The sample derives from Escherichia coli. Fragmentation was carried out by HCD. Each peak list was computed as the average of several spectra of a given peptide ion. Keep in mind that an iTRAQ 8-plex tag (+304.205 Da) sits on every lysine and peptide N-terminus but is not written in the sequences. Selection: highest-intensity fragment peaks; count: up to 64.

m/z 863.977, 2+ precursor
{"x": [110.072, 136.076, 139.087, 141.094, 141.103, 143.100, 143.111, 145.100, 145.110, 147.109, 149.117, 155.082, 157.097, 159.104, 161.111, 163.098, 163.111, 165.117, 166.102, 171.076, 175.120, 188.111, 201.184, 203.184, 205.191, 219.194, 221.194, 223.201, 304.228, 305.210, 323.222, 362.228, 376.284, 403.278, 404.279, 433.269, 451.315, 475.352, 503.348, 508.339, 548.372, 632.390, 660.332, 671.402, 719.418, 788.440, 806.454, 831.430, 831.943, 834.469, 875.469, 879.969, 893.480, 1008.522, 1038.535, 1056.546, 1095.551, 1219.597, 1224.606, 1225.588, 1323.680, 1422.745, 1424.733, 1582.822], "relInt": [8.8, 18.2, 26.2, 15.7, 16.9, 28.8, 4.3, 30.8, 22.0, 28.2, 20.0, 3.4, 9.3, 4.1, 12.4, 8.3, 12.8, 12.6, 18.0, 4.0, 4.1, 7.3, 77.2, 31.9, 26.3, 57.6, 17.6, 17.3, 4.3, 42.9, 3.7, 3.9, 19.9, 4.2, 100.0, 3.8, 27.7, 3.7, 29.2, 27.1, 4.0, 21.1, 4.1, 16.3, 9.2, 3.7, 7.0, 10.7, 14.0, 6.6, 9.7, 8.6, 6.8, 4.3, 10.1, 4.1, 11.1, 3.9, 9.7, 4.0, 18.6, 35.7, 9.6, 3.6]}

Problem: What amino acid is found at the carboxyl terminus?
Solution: K, lysine.

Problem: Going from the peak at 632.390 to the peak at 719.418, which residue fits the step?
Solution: The peaks are 87.028 apart, matching serine (S) with residue mass 87.032.

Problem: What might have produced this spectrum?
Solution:
- VVESSSYYGK 99%

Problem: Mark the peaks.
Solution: 404.279 b1, 305.210 cleaved tag, 503.348 b2, 451.315 y1, 508.339 y2, 632.390 b3, 376.284 a1, 1323.680 y9, 136.076 immonium Y, 671.402 y3, 1095.551 y7, 1038.535 b7-H2O, 875.469 b6-H2O, 1224.606 y8, 719.418 b4, 806.454 b5, 893.480 b6, 834.469 y4, 1008.522 y6, 1056.546 b7, 1219.597 b8, 475.352 a2, 788.440 b5-H2O

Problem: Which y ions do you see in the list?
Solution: y1, y2, y3, y4, y6, y7, y8 and y9.